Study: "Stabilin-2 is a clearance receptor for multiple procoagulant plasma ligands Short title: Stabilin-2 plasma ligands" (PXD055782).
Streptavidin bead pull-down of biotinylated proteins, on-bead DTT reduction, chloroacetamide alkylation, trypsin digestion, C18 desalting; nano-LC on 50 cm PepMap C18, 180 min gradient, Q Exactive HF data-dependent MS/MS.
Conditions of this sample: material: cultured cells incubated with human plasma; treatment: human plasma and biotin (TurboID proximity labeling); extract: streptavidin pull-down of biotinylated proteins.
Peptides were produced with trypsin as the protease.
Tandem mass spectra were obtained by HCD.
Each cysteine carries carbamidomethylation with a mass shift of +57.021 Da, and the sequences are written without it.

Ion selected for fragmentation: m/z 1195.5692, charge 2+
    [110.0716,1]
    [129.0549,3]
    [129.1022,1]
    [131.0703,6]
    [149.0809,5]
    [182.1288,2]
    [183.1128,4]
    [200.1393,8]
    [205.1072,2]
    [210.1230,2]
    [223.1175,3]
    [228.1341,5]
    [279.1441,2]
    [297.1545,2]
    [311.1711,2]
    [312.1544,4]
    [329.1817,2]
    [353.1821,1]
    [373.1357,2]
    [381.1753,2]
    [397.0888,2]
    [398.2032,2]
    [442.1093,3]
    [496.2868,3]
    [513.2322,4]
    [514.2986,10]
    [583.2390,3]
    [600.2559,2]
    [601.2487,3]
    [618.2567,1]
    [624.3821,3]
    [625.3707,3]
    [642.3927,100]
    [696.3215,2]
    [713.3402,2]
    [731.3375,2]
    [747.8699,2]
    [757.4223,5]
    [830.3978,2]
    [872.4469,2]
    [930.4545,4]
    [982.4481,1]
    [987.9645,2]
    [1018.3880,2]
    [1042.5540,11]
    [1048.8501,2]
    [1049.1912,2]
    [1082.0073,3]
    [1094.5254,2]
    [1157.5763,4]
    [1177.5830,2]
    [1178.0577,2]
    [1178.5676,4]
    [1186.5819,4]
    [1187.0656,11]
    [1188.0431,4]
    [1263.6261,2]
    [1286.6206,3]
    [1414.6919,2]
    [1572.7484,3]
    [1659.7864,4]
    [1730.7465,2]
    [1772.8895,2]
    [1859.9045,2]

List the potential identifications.
QVTSN(+0.98)SLSGTQEDGLDDPRLEK
Certainty: confident, 99%
Alternatives: nothing close

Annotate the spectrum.
y(1)-H2O 129.1022
a(2) 200.1393
b(2)-H2O 210.1230
b(2) 228.1341
b(3)-H2O 311.1711
b(3)-NH3 312.1544
b(3) 329.1817
int. QED 373.1357
b(4)-H2O 398.2032
int. PRLE 496.2868
b(5)-H2O 513.2322
b(6)-H2O 600.2559
b(6)-NH3 601.2487
y(5)-H2O 624.3821
y(5)-NH3 625.3707
y(5) 642.3927
b(7)-H2O 713.3402
y(6) 757.4223
y(15)^2 830.3978
y(7) 872.4469
y(17)^2 930.4545
y(18)^2 987.9645
y(9) 1042.5540
y(20)^2 1082.0073
y(10) 1157.5763
prec-H2O^2 1186.5819
prec-NH3^2 1187.0656
y(11) 1286.6206
y(12) 1414.6919
y(14) 1572.7484
y(15) 1659.7864
b(17)-H2O 1730.7465
y(16) 1772.8895
y(17) 1859.9045

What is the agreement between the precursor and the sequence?
Theoretical m/z 1195.5695; mass error -0.3 ppm.

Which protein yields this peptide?
Alpha-2-macroglobulin receptor-associated protein (LRPAP1, P30533), residues 132 to 153.

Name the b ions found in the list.
b2 and b3.